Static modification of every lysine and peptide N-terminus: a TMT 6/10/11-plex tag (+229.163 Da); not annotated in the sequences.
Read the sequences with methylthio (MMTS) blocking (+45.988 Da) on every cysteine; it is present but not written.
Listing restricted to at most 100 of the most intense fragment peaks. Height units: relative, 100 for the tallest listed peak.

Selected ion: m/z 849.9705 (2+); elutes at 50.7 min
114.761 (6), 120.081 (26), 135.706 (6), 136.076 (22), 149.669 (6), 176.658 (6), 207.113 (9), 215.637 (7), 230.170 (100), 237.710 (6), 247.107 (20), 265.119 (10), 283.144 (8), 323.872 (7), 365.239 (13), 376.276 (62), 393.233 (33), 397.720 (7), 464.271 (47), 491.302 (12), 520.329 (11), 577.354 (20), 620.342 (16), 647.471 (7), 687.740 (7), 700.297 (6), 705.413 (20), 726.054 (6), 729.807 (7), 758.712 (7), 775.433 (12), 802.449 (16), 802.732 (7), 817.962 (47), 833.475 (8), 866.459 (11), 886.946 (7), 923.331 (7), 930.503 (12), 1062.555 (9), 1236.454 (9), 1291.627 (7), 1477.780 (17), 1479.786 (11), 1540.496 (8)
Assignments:
376.276  y1+ +K
491.302  y2+ +D
620.342  y3+ +E
393.233  b1+ +Y
464.271  b2+ +A
577.354  b3+ +L
705.413  b4+ +Q
833.475  b5+ +Q
802.449  y5-CH4SO+
930.503  y6-CH4SO+
1062.555  b7-NH3+
365.239  a1+
817.962  parent-CH4SO++
136.076  imm Y
230.170  tag ion
Putative peptide: YALQQM(ox)VEDK
Confidence: high, 90%
Other candidates: none
Monoisotopic mass: 1697.9064 Da
Precursor mass error: +11.8 ppm
Bond coverage: 8 of 9
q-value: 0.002
Protein's organism: Oryctolagus cuniculus
Measured neutral mass: 1697.926 Da

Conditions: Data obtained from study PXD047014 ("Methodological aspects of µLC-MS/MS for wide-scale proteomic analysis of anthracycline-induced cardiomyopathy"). Origin (species): Oryctolagus cuniculus. The proteins had been digested by trypsin. The instrument in this experiment was Q Exactive; ions were fragmented by HCD.